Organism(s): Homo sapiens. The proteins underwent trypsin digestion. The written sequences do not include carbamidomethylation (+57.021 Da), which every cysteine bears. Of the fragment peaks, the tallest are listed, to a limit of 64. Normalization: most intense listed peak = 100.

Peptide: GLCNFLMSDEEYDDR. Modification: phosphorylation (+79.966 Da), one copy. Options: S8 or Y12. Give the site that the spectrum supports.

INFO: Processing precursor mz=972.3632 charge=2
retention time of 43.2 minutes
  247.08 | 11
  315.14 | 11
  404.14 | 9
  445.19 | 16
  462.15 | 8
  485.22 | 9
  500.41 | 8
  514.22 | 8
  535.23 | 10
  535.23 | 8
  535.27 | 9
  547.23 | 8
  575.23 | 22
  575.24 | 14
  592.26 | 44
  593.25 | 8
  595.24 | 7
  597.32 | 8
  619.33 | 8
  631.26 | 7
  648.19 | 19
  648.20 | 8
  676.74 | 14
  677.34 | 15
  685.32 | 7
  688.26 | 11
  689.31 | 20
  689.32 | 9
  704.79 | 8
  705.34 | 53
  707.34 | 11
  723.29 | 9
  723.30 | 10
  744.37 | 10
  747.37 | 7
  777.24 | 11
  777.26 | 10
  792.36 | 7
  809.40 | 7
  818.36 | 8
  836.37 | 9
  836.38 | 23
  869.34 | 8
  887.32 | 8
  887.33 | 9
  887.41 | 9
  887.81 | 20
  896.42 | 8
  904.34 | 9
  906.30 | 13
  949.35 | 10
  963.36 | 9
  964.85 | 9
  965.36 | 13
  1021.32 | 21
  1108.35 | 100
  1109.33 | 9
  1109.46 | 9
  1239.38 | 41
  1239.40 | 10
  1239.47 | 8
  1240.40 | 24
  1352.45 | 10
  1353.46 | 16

The modification is on Y12: GLCNFLMSDEEY(+79.97)DDR. The site that agrees with y5 at 777.24, y6 at 906.30 and y7 at 1021.32 is Y12 and not S8.

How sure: 99%
Identified fragments:
| m/z | ion |
|---|---|
| 1108.35 | y8 |
| 705.34 | b6 |
| 592.26 | b5 |
| 836.38 | b7 |
| 575.23 | b5-NH3 |
| 1021.32 | y7 |
| 445.19 | b4 |
| 1353.46 | y10 isotope |
| 677.34 | a6 |
| 676.74 | y10^2 |
| 906.30 | y6 |
| 777.24 | y5 |
| 1239.40 | y9 |
| 1352.45 | y10 |
| 963.36 | parent-H2O^2 |
| 648.20 | y4 |
| 535.23 | int. LCNF |
| 887.32 | y13^2 |
| 818.36 | b7-H2O |